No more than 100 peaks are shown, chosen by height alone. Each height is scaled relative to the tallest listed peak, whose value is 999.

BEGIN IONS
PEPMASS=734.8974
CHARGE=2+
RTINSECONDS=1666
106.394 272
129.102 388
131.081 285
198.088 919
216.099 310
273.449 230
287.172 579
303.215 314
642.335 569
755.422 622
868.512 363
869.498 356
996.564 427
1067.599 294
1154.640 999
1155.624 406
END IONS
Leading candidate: ASGVSAQLLSHDRK
Probability correct: 99%
PTMs: none
Monoisotopic mass: 1467.7794 Da
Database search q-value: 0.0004
Source protein: Large ribosomal subunit protein uL2 (rpl2, A0A558GB24)
Organism: Haloferax volcanii
Neutral mass: 1467.780 Da
Marked peaks:
- y2+, 303.215
- y5+, 642.335
- y6+, 755.422
- y7+, 868.512
- y8+, 996.564
- y9+, 1067.599
- y10+, 1154.640
- b3+, 216.099
- y1-H2O+, 129.102
- b3-H2O+, 198.088
- a2+, 131.081

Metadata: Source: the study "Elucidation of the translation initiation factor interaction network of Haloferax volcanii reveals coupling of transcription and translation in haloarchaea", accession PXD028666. Taxonomy: Haloferax volcanii. The study maps the protein-protein interaction network of archaeal translation initiation factors and RNA polymerase subunits in Haloferax volcanii. N-terminally His6-tagged baits were overproduced in deletion or wild-type strains, affinity isolated under high salt, and co-isolated proteins identified by LC-MS/MS, with DHFR-overproducing and empty-vector strains as negative controls, in three biological replicates. Proteins were digested with trypsin. MS/MS on LTQ Orbitrap Velos, fragmentation by HCD.